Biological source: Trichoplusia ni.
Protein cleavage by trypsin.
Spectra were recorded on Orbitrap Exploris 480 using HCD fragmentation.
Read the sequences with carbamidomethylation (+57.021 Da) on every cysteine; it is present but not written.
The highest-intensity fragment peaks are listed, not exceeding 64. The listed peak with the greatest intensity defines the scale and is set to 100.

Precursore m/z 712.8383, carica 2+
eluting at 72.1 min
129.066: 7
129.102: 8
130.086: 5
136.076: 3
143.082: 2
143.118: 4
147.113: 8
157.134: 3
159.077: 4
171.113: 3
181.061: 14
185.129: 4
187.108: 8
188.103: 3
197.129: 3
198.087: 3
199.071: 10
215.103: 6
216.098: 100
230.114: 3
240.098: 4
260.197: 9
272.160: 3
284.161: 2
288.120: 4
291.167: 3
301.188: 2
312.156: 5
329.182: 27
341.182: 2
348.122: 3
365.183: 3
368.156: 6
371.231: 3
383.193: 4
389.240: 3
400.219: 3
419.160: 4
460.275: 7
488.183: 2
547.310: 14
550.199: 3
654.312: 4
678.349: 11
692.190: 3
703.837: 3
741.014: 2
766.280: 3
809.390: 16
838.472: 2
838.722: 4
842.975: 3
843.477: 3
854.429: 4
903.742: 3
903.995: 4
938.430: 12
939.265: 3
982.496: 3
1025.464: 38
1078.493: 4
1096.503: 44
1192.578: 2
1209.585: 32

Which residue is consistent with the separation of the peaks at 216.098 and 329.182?
Gap of 113.084 observed, consistent with residue mass 113.084 for leucine or isoleucine (L/I).

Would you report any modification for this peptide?
Nope.

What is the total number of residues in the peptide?
Length: 13 residues.

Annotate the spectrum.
[(147.113, "y1"), (260.197, "y2"), (389.240, "y3"), (460.275, "y4"), (547.310, "y5"), (678.349, "y6"), (809.390, "y7"), (938.430, "y8"), (1025.464, "y9"), (1096.503, "y10"), (1209.585, "y11"), (216.098, "b2"), (329.182, "b3"), (400.219, "b4"), (129.102, "y1-H2O"), (130.086, "y1-NH3"), (371.231, "y3-H2O"), (1078.493, "y10-H2O"), (198.087, "b2-H2O"), (199.071, "b2-NH3"), (312.156, "b3-NH3"), (383.193, "b4-NH3"), (188.103, "a2"), (301.188, "a3"), (703.837, "p-H2O++"), (157.134, "int. LA-CO"), (159.077, "int. AS"), (185.129, "int. LA"), (272.160, "int. LAS"), (288.120, "int. ASE"), (348.122, "int. SEM"), (419.160, "int. ASEM")]

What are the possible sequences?
SQLASEMMSAELK
Confidence: 99%
Also possible: n/a

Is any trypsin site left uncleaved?
Zero missed sites.

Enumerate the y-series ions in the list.
y1, y2, y3, y4, y5, y6, y7, y8, y9, y10 and y11.

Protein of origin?
THO complex subunit 7 homolog (LOC113505851, A0A7E5WUH8), residues 66 to 78.